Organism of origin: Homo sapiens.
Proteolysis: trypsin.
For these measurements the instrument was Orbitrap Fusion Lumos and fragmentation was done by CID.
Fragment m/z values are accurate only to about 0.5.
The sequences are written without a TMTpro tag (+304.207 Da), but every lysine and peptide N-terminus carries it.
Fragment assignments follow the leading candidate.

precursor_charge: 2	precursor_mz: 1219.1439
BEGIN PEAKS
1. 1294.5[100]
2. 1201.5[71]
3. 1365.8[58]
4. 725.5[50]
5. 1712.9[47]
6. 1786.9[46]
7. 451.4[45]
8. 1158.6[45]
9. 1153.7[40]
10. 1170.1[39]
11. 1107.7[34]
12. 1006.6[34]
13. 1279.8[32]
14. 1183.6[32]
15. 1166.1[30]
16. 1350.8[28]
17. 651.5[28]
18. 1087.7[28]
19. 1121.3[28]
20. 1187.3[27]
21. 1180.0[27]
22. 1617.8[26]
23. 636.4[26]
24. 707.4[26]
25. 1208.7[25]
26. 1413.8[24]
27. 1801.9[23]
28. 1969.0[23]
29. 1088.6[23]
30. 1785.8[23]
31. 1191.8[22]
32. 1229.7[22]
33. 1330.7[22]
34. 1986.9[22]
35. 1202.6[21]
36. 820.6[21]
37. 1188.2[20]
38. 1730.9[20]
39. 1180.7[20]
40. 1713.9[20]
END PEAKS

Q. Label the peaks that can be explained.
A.
| m/z | ion |
|---|---|
| 451.4 | y1 |
| 636.4 | y3 |
| 707.4 | y4 or b4-H2O |
| 725.5 | b4 |
| 820.6 | y5 |
| 1006.6 | y7 |
| 1087.7 | b7 |
| 1088.6 | b7 iso1 |
| 1107.7 | y8 |
| 1158.6 | b8 |
| 1208.7 | y9 |
| 1229.7 | b9 |
| 1279.8 | y10 |
| 1330.7 | b10 |
| 1350.8 | y11 |
| 1413.8 | b11-H2O |
| 1617.8 | b13 |
| 1712.9 | y14 |
| 1713.9 | y14 iso1 |
| 1730.9 | b14 |
| 1801.9 | b15 |
| 1969.0 | b17-H2O |
| 1986.9 | b17 |

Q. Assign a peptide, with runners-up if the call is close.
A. AAYDFSQAATTGELAANK (confident, 99%)

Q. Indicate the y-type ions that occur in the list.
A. y1, y3, y5, y7, y8, y9, y10, y11 and y14.

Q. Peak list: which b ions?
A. b4, b7, b8, b9, b10, b13, b14, b15 and b17.